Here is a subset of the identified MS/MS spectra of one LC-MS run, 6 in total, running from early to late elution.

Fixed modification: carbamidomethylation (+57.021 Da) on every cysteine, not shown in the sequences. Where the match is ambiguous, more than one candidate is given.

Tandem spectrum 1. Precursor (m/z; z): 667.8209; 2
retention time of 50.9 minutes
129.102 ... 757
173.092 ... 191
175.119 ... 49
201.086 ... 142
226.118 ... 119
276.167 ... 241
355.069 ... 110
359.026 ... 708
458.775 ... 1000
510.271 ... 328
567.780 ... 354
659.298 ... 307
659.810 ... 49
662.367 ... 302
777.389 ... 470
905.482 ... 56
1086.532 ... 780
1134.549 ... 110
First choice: AEDNKDCLITR (confidence 99%)
Chemical formula: C53H91N17O21S | Mass error: -1.8 ppm | Explained intensity: 42% | Backbone bonds with an ion: 7 of 10 | Protein: Pseudouridine synthase (rluA, A0A140FW29) | Protein's organism: Pseudomonas putida | Stretches of unproven order: A1-E2, C7-I9
Fragment ions:
129.102 ... 757 = unknown
173.092 ... 191 = a2
175.119 ... 49 = y1
201.086 ... 142 = b2
226.118 ... 119 = unknown
276.167 ... 241 = y2
355.069 ... 110 = unknown
359.026 ... 708 = unknown
458.775 ... 1000 = unknown
510.271 ... 328 = y8++
567.780 ... 354 = y9++
659.298 ... 307 = precursor-NH3++
659.810 ... 49 = unknown
662.367 ... 302 = y5
777.389 ... 470 = y6
905.482 ... 56 = y7
1086.532 ... 780 = unknown
1134.549 ... 110 = y9

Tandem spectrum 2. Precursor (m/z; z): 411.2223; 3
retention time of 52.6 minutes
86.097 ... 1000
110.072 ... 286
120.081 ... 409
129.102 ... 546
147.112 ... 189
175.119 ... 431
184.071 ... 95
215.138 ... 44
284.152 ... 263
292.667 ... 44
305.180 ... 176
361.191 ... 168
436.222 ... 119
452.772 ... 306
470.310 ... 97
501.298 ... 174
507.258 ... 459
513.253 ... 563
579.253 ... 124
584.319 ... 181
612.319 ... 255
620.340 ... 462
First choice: GRGGQGVIAMGTK (confidence 99%)
Chemical formula: C50H90N18O16S | Mass error: -4.2 ppm | Explained intensity: 59% | Backbone bonds with an ion: 6 of 12 | Protein: DNA gyrase subunit A (gyrA, Q88M08) | Protein's organism: Pseudomonas putida | Stretches of unproven order: G1-G6, G11-T12
Fragment ions:
86.097 ... 1000 = immonium L/I
110.072 ... 286 = unknown
120.081 ... 409 = unknown
129.102 ... 546 = y1-H2O
147.112 ... 189 = y1
175.119 ... 431 = unknown
184.071 ... 95 = unknown
215.138 ... 44 = unknown
284.152 ... 263 = unknown
292.667 ... 44 = unknown
305.180 ... 176 = y3
361.191 ... 168 = unknown
436.222 ... 119 = y4
452.772 ... 306 = unknown
470.310 ... 97 = unknown
501.298 ... 174 = unknown
507.258 ... 459 = y5
513.253 ... 563 = b6
579.253 ... 124 = unknown
584.319 ... 181 = unknown
612.319 ... 255 = b7
620.340 ... 462 = y6

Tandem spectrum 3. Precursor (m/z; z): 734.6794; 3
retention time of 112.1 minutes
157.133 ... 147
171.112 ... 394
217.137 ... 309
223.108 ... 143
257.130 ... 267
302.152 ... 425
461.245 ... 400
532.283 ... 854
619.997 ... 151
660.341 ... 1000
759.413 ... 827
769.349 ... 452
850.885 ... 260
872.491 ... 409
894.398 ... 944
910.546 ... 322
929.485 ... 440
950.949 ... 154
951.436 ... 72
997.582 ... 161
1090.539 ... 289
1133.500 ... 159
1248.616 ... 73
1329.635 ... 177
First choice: VAMISYSSDSASDEEVEKVR (confidence 90%)
Chemical formula: C91H148N24O37S | Mass error: +0.3 ppm | Explained intensity: 34% | Backbone bonds with an ion: 7 of 19 | Protein: Phosphate acetyltransferase (pta, Q88PS4) | Protein's organism: Pseudomonas putida | Stretches of unproven order: V1-A2, S7-D9, S10-A11, S12-R20
Fragment ions:
157.133 ... 147 = unknown
171.112 ... 394 = b2
217.137 ... 309 = unknown
223.108 ... 143 = unknown
257.130 ... 267 = unknown
302.152 ... 425 = b3
461.245 ... 400 = unknown
532.283 ... 854 = unknown
619.997 ... 151 = unknown
660.341 ... 1000 = unknown
759.413 ... 827 = unknown
769.349 ... 452 = y14++
850.885 ... 260 = y15++
872.491 ... 409 = unknown
894.398 ... 944 = y16++
910.546 ... 322 = unknown
929.485 ... 440 = unknown
950.949 ... 154 = y17++
951.436 ... 72 = unknown
997.582 ... 161 = unknown
1090.539 ... 289 = y9
1133.500 ... 159 = unknown
1248.616 ... 73 = y11
1329.635 ... 177 = unknown
Probable second peptide in the scan: AIMEAADKTDSPVIVQASAGAR, charge 3, m/z 734.38; its peaks: 461.25 is y5, 532.28 is y6, 660.34 is y7, 759.41 is y8, 872.49 is y9, 1329.64 is b13

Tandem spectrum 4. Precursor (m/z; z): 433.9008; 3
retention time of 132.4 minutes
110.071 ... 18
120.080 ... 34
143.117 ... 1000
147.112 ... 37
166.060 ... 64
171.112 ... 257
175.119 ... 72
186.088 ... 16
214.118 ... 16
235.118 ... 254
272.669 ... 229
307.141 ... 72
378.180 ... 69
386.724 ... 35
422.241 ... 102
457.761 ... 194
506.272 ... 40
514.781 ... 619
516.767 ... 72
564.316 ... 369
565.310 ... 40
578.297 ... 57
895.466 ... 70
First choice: GIPHFAVSIACK (confidence 99%)
Chemical formula: C59H94N16O15S | Mass error: +0.0 ppm | Explained intensity: 52% | Backbone bonds with an ion: 7 of 11 | Protein: Inositol-1-monophosphatase (suhB, Q88PL2) | Protein's organism: Pseudomonas putida | Stretches of unproven order: G1-I2, F5-V7, S8-I9
Fragment ions:
110.071 ... 18 = immonium H
120.080 ... 34 = immonium F
143.117 ... 1000 = a2
147.112 ... 37 = y1
166.060 ... 64 = unknown
171.112 ... 257 = b2
175.119 ... 72 = unknown
186.088 ... 16 = unknown
214.118 ... 16 = unknown
235.118 ... 254 = int PH
272.669 ... 229 = unknown
307.141 ... 72 = y2
378.180 ... 69 = y3
386.724 ... 35 = unknown
422.241 ... 102 = unknown
457.761 ... 194 = unknown
506.272 ... 40 = unknown
514.781 ... 619 = unknown
516.767 ... 72 = y9++
564.316 ... 369 = unknown
565.310 ... 40 = unknown
578.297 ... 57 = y5
895.466 ... 70 = y8

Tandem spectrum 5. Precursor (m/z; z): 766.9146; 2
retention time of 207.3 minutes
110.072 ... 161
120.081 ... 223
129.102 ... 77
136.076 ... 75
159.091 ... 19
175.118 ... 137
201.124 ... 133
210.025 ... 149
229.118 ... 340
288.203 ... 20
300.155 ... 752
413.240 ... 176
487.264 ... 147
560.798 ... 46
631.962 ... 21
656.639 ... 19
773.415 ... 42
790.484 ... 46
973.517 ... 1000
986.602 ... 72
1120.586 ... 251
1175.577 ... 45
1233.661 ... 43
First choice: DLALFPNQFVNVR (confidence 90%)
Chemical formula: C71H109N19O19 | Mass error: -0.0 ppm | Explained intensity: 81% | Backbone bonds with an ion: 5 of 12 | Protein: Multidrug efflux transport system-putative membrane fusion protein (mdtA, Q88GY1) | Protein's organism: Pseudomonas putida | Stretches of unproven order: D1-L2, P6-V12
Fragment ions:
110.072 ... 161 = unknown
120.081 ... 223 = immonium F
129.102 ... 77 = unknown
136.076 ... 75 = unknown
159.091 ... 19 = unknown
175.118 ... 137 = y1
201.124 ... 133 = a2
210.025 ... 149 = unknown
229.118 ... 340 = b2
288.203 ... 20 = unknown
300.155 ... 752 = b3
413.240 ... 176 = b4
487.264 ... 147 = y8++
560.798 ... 46 = y9++
631.962 ... 21 = unknown
656.639 ... 19 = unknown
773.415 ... 42 = unknown
790.484 ... 46 = unknown
973.517 ... 1000 = y8
986.602 ... 72 = unknown
1120.586 ... 251 = y9
1175.577 ... 45 = unknown
1233.661 ... 43 = y10

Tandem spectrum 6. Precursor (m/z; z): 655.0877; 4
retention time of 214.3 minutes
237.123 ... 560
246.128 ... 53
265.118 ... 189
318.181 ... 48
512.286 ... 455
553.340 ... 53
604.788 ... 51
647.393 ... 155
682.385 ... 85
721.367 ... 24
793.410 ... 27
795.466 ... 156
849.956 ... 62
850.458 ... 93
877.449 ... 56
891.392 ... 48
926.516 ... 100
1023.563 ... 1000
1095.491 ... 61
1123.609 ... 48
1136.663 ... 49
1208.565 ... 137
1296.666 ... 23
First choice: LGFAADQRDYAICLPMLEHLGVK (confidence 90%)
Chemical formula: C117H185N31O33S2 | Mass error: +0.9 ppm | Explained intensity: 62% | Backbone bonds with an ion: 9 of 22 | Protein: GTP cyclohydrolase-2 (ribA, Q88QH1) | Protein's organism: Pseudomonas putida | Stretches of unproven order: L1-F3, A4-A11, H19-K23
Fragment ions:
237.123 ... 560 = unknown
246.128 ... 53 = unknown
265.118 ... 189 = unknown
318.181 ... 48 = b3
512.286 ... 455 = y9++
553.340 ... 53 = y5
604.788 ... 51 = b11++
647.393 ... 155 = unknown
682.385 ... 85 = y6
721.367 ... 24 = int PMLEHL
793.410 ... 27 = unknown
795.466 ... 156 = y7
849.956 ... 62 = unknown
850.458 ... 93 = unknown
877.449 ... 56 = unknown
891.392 ... 48 = unknown
926.516 ... 100 = y8
1023.563 ... 1000 = y9
1095.491 ... 61 = unknown
1123.609 ... 48 = unknown
1136.663 ... 49 = y10
1208.565 ... 137 = b11
1296.666 ... 23 = y11

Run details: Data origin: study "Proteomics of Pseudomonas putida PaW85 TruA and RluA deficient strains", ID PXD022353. The analysed material came from Pseudomonas putida KT2440. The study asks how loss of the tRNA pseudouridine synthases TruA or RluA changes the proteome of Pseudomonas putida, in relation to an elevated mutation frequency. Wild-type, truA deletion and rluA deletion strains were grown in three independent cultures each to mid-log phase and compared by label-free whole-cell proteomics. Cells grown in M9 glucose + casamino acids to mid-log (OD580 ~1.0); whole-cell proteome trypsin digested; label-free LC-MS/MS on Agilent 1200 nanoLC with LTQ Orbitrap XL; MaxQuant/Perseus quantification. The sample: strain: PaW85 (KT2440 isogenic); material: whole cells; genotype: truA deletion; medium: M9 glucose + casamino acids; time: mid-log phase. Digested with trypsin. Instrument for these spectra: LTQ Orbitrap XL.